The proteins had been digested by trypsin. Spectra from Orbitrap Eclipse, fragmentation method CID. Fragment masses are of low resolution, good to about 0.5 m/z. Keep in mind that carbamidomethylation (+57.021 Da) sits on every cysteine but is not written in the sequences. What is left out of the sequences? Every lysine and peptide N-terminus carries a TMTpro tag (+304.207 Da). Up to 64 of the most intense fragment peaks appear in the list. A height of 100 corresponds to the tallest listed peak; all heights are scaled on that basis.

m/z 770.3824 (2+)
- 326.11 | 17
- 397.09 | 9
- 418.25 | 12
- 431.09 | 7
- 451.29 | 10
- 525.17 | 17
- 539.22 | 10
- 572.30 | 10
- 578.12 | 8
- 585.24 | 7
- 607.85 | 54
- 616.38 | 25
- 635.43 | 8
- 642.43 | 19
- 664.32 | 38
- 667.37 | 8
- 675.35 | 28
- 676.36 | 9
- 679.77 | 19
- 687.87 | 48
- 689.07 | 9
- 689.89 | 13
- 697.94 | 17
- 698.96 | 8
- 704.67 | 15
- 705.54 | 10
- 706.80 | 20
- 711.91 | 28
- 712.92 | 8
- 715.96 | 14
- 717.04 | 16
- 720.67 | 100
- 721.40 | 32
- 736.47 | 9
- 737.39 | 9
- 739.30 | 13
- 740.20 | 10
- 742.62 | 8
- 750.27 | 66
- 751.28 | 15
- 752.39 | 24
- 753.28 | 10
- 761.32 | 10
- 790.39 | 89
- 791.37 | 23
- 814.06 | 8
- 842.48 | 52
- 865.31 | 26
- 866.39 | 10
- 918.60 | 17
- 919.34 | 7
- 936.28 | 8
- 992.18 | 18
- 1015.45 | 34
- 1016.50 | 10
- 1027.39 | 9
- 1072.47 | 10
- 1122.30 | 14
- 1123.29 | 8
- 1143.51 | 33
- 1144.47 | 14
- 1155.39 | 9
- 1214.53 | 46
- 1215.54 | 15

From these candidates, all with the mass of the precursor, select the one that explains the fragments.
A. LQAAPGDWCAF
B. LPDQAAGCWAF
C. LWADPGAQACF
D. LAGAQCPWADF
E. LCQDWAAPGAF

It is C, LWADPGAQACF. Matched b and y fragment ions: 6 for A, 2 for B, 13 for C, 3 for D and 4 for E.

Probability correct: 0.99
Fragment assignments: y2+ (326.11), y3+ (397.09), b1+ (418.25), y4+ (525.17), y5-H2O+ (578.12), b3+ (675.35), b3+ iso1 (676.36), y7+ (750.27), y7+ iso1 (751.28), precursor-H2O++ (761.32), b4+ (790.39), b4+ iso1 (791.37), y8+ (865.31), y8+ iso1 (866.39), y9-NH3+ (919.34), y9+ (936.28), b7+ (1015.45), b7+ iso1 (1016.50), y10+ (1122.30), y10+ iso1 (1123.29), b8+ (1143.51), b8+ iso1 (1144.47), b9+ (1214.53), b9+ iso1 (1215.54)